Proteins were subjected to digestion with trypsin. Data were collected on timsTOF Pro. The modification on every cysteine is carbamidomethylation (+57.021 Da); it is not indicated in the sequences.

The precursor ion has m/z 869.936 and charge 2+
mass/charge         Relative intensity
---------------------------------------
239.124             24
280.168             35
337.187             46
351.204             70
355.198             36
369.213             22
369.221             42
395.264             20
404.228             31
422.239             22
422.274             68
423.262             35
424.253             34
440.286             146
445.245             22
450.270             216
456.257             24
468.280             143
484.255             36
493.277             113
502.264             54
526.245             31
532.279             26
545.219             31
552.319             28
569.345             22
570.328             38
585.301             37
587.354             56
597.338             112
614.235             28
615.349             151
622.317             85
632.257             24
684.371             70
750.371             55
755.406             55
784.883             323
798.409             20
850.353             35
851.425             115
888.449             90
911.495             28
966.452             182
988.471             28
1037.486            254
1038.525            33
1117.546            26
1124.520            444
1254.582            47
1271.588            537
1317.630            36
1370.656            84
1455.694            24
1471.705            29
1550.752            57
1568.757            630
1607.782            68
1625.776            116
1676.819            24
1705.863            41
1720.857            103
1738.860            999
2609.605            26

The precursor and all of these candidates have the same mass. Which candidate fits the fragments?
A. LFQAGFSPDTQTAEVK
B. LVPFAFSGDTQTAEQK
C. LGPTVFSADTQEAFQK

C; LGPTVFSADTQEAFQK. Matched b and y fragment ions: 1 for A, 1 for B and 20 for C.

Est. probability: 0.99
Annotated peaks:
1738.860: parent
1568.757: y14
1271.588: y11
1124.520: y10
784.883: y14^2
1037.486: y9
450.270: b5-18
966.452: y8
615.349: b6
440.286: a5
468.280: b5
1625.776: y15
851.425: y7
493.277: y4
597.338: b6-18
888.449: b9
622.317: y5
1370.656: y12
351.204: b4-18
684.371: b7-18
1550.752: y14-18
587.354: a6
750.371: y6
755.406: b8-18
355.198: int. GPTV
1317.630: b13
404.228: y3-18
1471.705: y13
1117.546: b11
532.279: int. PTVFS
369.213: b4
445.245: int. PTVF
422.239: y3